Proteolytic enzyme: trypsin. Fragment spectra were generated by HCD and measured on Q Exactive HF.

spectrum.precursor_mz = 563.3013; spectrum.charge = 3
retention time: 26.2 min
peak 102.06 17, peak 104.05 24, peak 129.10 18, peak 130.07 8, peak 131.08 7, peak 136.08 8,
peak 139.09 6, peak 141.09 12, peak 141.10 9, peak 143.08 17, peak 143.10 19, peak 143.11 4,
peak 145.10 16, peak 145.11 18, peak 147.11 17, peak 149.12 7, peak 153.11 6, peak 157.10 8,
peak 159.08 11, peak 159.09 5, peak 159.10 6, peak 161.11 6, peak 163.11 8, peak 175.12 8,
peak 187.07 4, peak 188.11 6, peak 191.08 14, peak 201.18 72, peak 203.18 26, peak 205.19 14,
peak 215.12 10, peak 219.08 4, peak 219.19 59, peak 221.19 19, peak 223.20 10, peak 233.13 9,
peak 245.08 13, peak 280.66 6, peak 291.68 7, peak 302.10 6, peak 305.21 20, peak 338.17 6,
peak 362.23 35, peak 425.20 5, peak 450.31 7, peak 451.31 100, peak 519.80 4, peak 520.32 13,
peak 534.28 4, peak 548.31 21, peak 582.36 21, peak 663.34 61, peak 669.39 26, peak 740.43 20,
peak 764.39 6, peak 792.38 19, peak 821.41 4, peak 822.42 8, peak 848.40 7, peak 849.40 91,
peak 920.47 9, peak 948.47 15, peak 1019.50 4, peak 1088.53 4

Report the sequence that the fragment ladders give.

The precursor ion (m/z 563.3013, charge 3+) has a neutral mass of 1686.882 Da.

Start at 19.018 (water plus a proton) and follow the y series from the C-terminus:
y1 451.31: +432.29 = K(+304.21)
y2 582.36: +131.05 = M
y3 669.39: +87.03 = S
y4 740.43: +71.04 = A
From the last y ion to the whole peptide (MH+): 947.46 = unidentified residues

b series, N-terminal end first, starting from the mass of a proton (1.007):
b1 362.23: +361.22 = G with the terminal +304.21
b2 548.31: +186.08 = W
b3 663.34: +115.03 = D
b4 792.38: +129.04 = E
b5 849.40: +57.02 = G
b6 948.47: +99.07 = V
b7 1019.50: +71.03 = A
Subtract the last b ion from the whole peptide (MH+, less water): 650.38 = unidentified residues

Matched peptide: (+304.21)-GWDEGVASMK(+304.21). Calculated mass: 1686.886 Da.

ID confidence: 99%
Fragment annotation: 451.31 = y1 +K(+304.21), 582.36 = y2 +M, 291.68 = y2^2, 669.39 = y3 +S, 740.43 = y4 +A, 362.23 = b1 +(+304.21)-G, 548.31 = b2 +W, 663.34 = b3 +D, 792.38 = b4 +E, 849.40 = b5 +G, 948.47 = b6 +V, 1019.50 = b7 +A, 1088.53 = b8-18, 520.32 = a2, 764.39 = a4, 920.47 = a6, 129.10 = int GV-28, 131.08 = int AS-28, 157.10 = int GV, 159.08 = int AS, 187.07 = int EG, 191.08 = int SM-28, 219.08 = int SM, 245.08 = int DE, 302.10 = int DEG, 102.06 = E immonium, 104.05 = M immonium, 159.09 = W immonium, 305.21 = tag ion